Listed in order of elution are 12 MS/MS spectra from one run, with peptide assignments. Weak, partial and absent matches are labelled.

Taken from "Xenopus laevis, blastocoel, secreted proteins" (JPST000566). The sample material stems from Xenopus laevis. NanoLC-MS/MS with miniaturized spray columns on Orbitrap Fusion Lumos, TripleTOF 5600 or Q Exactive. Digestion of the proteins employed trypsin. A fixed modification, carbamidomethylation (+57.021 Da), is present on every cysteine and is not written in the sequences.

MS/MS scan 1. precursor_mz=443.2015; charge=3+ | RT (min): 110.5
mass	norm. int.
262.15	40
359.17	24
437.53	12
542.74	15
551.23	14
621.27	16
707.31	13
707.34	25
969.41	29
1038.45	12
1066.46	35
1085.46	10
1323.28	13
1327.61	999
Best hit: SRDFDRCESR
Probability: 99%
Calculated mass: 1326.5735 Da; Bonds covered: 5 of 9
What each peak is:
- 262.15: y2
- 359.17: b3
- 437.53: precursor-NH3(3+)
- 542.74: y8(2+)
- 551.23: y4
- 621.27: b5
- 707.31: y5
- 969.41: y7
- 1038.45: a8
- 1066.46: b8
- 1327.61: precursor

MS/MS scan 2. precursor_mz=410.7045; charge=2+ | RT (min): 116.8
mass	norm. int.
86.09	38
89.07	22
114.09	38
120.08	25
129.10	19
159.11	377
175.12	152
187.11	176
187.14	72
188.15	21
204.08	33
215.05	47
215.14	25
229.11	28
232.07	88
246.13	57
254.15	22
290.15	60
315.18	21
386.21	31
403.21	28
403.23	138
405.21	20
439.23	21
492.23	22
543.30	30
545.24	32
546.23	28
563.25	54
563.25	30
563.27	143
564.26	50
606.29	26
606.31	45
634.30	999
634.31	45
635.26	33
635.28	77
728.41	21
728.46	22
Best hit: SVACIDR
Probability: 99%
Calculated mass: 819.3909 Da; Bonds covered: 5 of 6
What each peak is:
- 86.09: imm. L/I
- 159.11: a2
- 175.12: y1
- 187.11: b2
- 204.08: AC-CO internal
- 229.11: ID internal
- 232.07: AC internal
- 290.15: y2
- 386.21: y3-NH3
- 403.23: y3
- 545.24: y4-H2O
- 546.23: y4-NH3
- 563.25: y4
- 634.30: y5

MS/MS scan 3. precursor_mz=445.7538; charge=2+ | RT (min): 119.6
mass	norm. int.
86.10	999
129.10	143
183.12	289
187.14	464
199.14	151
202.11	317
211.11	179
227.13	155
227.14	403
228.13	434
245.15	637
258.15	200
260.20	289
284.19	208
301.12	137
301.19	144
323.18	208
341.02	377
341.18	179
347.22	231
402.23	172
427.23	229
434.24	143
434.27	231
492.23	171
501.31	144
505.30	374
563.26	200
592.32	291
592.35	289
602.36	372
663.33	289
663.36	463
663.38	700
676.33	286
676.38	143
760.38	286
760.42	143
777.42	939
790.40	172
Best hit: INASASSLK
Probability: 99%
Calculated mass: 889.4869 Da; Bonds covered: 7 of 8
What each peak is:
- 86.10: imm. L/I
- 129.10: y1-H2O
- 211.11: b2-NH3
- 228.13: b2
- 260.20: y2
- 323.18: y7-H2O(2+)
- 347.22: y3
- 434.27: y4
- 505.30: y5
- 592.32: y6
- 663.36: y7
- 760.38: y8-NH3
- 777.42: y8

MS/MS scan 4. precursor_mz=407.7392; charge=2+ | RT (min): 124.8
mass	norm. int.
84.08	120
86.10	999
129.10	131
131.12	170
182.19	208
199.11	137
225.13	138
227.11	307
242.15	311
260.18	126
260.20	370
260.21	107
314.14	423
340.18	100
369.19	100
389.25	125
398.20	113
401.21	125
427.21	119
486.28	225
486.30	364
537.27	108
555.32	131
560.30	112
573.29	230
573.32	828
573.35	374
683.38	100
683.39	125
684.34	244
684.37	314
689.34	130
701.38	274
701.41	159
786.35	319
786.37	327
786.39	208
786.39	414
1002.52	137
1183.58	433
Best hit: IQSPEIK
Probability: 50%
Alternatives: IQSPELK, probability 50%
Mass alone cannot separate the I and L versions.
What each peak is (best match):
- 86.10: imm. L/I
- 129.10: y1-H2O
- 199.11: PE-CO internal
- 225.13: b2-NH3
- 227.11: PE internal
- 242.15: b2
- 260.20: y2
- 314.14: SPE internal
- 340.18: PEI internal
- 389.25: y3
- 486.30: y4
- 537.27: b5-H2O
- 555.32: y5-H2O
- 573.32: y5
- 683.38: y6-H2O
- 684.37: y6-NH3
- 701.38: y6

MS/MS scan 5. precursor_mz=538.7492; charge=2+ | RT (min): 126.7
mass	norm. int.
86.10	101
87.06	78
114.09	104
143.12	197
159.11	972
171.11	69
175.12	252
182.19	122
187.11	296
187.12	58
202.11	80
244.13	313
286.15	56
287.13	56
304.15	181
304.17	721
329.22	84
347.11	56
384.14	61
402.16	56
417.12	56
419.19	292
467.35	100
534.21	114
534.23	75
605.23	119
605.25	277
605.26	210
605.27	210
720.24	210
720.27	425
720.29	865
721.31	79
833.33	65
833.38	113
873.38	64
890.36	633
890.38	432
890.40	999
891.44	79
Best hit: SVGIDADDER
Probability: 99%
Calculated mass: 1075.4782 Da; Bonds covered: 8 of 9
What each peak is:
- 86.10: imm. L/I
- 159.11: a2
- 175.12: y1
- 187.11: b2
- 244.13: b3
- 286.15: y2-H2O
- 287.13: y2-NH3
- 304.17: y2
- 402.16: y3-NH3
- 417.12: DADD internal
- 419.19: y3
- 534.21: y4
- 605.25: y5
- 720.29: y6
- 833.38: y7
- 873.38: y8-NH3
- 890.38: y8

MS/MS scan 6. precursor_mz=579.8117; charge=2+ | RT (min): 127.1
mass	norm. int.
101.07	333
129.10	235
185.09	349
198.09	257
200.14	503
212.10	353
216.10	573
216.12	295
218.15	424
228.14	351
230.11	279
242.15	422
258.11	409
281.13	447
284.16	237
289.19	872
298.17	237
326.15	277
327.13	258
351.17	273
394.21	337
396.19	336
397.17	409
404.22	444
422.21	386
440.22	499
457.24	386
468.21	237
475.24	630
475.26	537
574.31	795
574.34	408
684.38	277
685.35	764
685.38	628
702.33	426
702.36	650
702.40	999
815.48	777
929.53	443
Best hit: GATNIQVADAAK
Probability: 99%
Calculated mass: 1157.6041 Da; Bonds covered: 8 of 11
What each peak is:
- 101.07: a2
- 129.10: y1-H2O
- 198.09: TN-H2O internal
- 200.14: y2-H2O
- 212.10: b3-H2O
- 216.10: TN internal
- 218.15: y2
- 228.14: NI internal
- 230.11: b3
- 242.15: IQ internal
- 258.11: ADA internal
- 289.19: y3
- 326.15: b4-H2O
- 327.13: b4-NH3
- 404.22: y4
- 440.22: b5-NH3
- 457.24: b5
- 475.24: y5
- 574.31: y6
- 684.38: b7
- 685.35: y7-NH3
- 702.36: y7
- 815.48: y8
- 929.53: y9

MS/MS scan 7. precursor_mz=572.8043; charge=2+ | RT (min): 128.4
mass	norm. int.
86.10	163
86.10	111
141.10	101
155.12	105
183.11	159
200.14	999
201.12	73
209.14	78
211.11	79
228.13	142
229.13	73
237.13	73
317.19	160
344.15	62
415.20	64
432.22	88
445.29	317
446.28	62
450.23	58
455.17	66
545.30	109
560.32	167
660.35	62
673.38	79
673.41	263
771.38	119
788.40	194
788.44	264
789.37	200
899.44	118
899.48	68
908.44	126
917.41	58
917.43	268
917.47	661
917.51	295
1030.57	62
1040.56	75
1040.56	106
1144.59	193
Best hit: NIEDLDAARK
Probability: 99%
Calculated mass: 1143.5884 Da; Bonds covered: 7 of 9
What each peak is:
- 86.10: imm. L/I
- 200.14: a2
- 211.11: b2-NH3
- 228.13: b2
- 344.15: DLD internal
- 445.29: y4
- 450.23: y8-H2O(2+)
- 455.17: b4-NH3
- 560.32: y5
- 673.41: y6
- 771.38: b7
- 788.44: y7
- 899.44: y8-H2O
- 917.47: y8
- 1030.57: y9
- 1144.59: precursor

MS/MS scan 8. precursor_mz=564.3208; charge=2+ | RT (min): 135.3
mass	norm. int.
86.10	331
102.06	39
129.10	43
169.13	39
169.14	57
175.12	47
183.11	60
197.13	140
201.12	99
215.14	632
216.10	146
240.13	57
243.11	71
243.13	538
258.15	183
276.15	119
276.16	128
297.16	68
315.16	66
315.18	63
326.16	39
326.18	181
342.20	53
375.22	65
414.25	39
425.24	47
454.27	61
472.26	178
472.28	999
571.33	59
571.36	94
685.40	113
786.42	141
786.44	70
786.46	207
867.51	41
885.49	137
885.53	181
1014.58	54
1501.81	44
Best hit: LEVTNVPVEK
Probability: 99%
Calculated mass: 1126.6234 Da; Bonds covered: 8 of 9
What each peak is:
- 86.10: imm. L/I
- 102.06: imm. E
- 129.10: y1-H2O
- 169.14: VP-CO internal
- 183.11: VT-H2O internal
- 197.13: VP internal
- 201.12: VT internal
- 215.14: a2
- 216.10: TN internal
- 243.13: b2
- 258.15: y2-H2O
- 276.15: y2
- 326.18: PVE internal
- 342.20: b3
- 375.22: y3
- 425.24: b4-H2O
- 454.27: y4-H2O
- 472.28: y4
- 571.33: y5
- 685.40: y6
- 786.44: y7
- 867.51: y8-H2O
- 885.49: y8
- 1014.58: y9

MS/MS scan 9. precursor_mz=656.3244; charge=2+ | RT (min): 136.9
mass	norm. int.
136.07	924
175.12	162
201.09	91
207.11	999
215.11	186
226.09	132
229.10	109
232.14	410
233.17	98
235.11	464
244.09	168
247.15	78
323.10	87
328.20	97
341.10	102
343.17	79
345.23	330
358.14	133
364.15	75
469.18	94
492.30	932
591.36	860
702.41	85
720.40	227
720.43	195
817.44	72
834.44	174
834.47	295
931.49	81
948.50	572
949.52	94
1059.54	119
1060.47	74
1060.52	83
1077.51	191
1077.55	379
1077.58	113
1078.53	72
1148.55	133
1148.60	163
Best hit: YAENNEVFLGR
Probability: 99%
Calculated mass: 1310.6255 Da; Bonds covered: 10 of 10
What each peak is:
- 136.07: imm. Y
- 175.12: y1
- 201.09: AE internal
- 207.11: a2
- 215.11: y2-NH3
- 226.09: EN-H2O internal
- 229.10: NN internal
- 232.14: y2
- 235.11: b2
- 244.09: EN internal
- 247.15: VF internal
- 328.20: y3-NH3
- 343.17: NEV internal
- 345.23: y3
- 358.14: ENN internal
- 364.15: b3
- 492.30: y4
- 591.36: y5
- 702.41: y6-H2O
- 720.40: y6
- 817.44: y7-NH3
- 834.44: y7
- 931.49: y8-NH3
- 948.50: y8
- 1059.54: y9-H2O
- 1060.52: y9-NH3
- 1077.55: y9
- 1148.55: y10

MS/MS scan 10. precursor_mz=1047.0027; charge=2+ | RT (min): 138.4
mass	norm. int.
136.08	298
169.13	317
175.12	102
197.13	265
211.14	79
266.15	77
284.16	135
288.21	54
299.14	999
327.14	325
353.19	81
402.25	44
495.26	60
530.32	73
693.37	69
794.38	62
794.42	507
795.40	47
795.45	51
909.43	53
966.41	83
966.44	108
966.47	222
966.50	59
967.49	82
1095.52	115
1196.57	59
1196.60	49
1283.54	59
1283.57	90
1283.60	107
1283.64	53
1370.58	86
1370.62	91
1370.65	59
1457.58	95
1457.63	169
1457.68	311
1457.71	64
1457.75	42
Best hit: YYLPVSSSTEGDTYQNLR
Probability: 99%
Calculated mass: 2091.9749 Da; Bonds covered: 14 of 17
What each peak is:
- 136.08: imm. Y
- 169.13: PV-CO internal
- 175.12: y1
- 197.13: PV internal
- 211.14: LP internal
- 266.15: PVS-H2O internal
- 284.16: PVS internal
- 288.21: y2
- 299.14: a2
- 327.14: b2
- 402.25: y3
- 530.32: y4
- 693.37: y5
- 794.42: y6
- 909.43: y7
- 966.47: y8
- 1095.52: y9
- 1196.57: y10
- 1283.57: y11
- 1370.62: y12
- 1457.63: y13

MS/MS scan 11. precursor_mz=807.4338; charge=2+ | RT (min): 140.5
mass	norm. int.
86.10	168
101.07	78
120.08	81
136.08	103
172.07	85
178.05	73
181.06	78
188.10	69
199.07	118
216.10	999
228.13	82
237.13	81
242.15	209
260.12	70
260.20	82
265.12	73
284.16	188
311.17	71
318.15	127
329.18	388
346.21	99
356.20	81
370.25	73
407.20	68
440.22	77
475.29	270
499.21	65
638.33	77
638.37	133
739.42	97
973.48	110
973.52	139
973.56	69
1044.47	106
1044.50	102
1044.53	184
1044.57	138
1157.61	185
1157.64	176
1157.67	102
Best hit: TNLQLASFTYSQLK
Probability: 99%
Calculated mass: 1612.8461 Da; Bonds covered: 9 of 13
What each peak is:
- 86.10: imm. L/I
- 101.07: imm. Q
- 120.08: imm. F
- 136.08: imm. Y
- 188.10: a2
- 199.07: b2-NH3
- 216.10: b2
- 228.13: NL internal
- 237.13: TY-CO internal
- 242.15: LQ internal
- 260.20: y2
- 265.12: TY internal
- 311.17: b3-H2O
- 329.18: b3
- 356.20: NLQ internal
- 370.25: y3-H2O
- 407.20: ASFT internal
- 440.22: b4-NH3
- 475.29: y4
- 499.21: SFTY internal
- 638.37: y5
- 739.42: y6
- 973.52: y8
- 1044.53: y9
- 1157.61: y10

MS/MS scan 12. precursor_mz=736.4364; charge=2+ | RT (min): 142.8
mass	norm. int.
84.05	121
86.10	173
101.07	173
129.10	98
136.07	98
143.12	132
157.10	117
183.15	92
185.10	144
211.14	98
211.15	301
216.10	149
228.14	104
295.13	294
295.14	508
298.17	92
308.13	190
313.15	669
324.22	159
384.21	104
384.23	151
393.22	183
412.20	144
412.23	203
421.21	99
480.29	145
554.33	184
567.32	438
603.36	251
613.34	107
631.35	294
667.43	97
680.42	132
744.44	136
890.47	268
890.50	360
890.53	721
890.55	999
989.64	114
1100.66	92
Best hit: GLPSQVPLISGYIK
Probability: 90%
Calculated mass: 1470.8446 Da; Bonds covered: 5 of 13
What each peak is:
- 84.05: imm. Q-NH3
- 86.10: imm. L/I
- 101.07: imm. Q
- 129.10: y1-H2O
- 143.12: a2
- 295.14: PSQ-H2O internal
- 313.15: PSQ internal
- 412.23: PSQV internal
- 480.29: y4
- 567.32: y5
- 680.42: y6
- 890.53: y8
- 989.64: y9
- 1100.66: y10-NH3